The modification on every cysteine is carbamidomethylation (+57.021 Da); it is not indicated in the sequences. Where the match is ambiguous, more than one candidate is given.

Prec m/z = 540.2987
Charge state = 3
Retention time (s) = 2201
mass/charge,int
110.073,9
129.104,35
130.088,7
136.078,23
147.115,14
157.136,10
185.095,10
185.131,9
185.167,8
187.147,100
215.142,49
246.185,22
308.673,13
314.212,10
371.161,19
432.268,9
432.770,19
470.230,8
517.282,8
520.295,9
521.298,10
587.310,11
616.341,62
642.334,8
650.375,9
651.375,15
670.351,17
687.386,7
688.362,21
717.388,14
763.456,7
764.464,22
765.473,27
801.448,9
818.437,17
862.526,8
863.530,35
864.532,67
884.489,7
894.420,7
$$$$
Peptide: KEETVTITTPTGDVK [0.99]
Chemical formula: C69H119N17O27
Precursor error: +17.4 ppm
Intensity explained: 37%
Bonds covered: 7 of 14
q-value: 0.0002
Order not fixed by the main ion series: K1-V5, P10-D13
Assigned peaks: y1-H2O (129.104), y1-NH3 (130.088), y1 (147.115), b3-H2O 2+ (185.095), y2 (246.185), y6 2+ (308.673), int. PTGD (371.161), b4-H2O (470.230), b5 (587.310), y6 (616.341), b6-H2O (670.351), b6 (688.362), y7 (717.388), b7 (801.448), y8 (818.437), b8-H2O (884.489)
Looks chimeric with: TIVLYRPSK (2+, m/z 538.83): b2 (215.142), b3 (314.212), y5 (650.375), y6 (763.456), y7 (862.526)

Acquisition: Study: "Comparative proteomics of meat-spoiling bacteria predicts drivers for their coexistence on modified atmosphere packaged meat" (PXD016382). The sample: material: bacterial cells; medium: meat simulation medium; time: exponential growth phase. Proteins were digested with trypsin. Instrument: Q Exactive HF-X (fragmentation by HCD).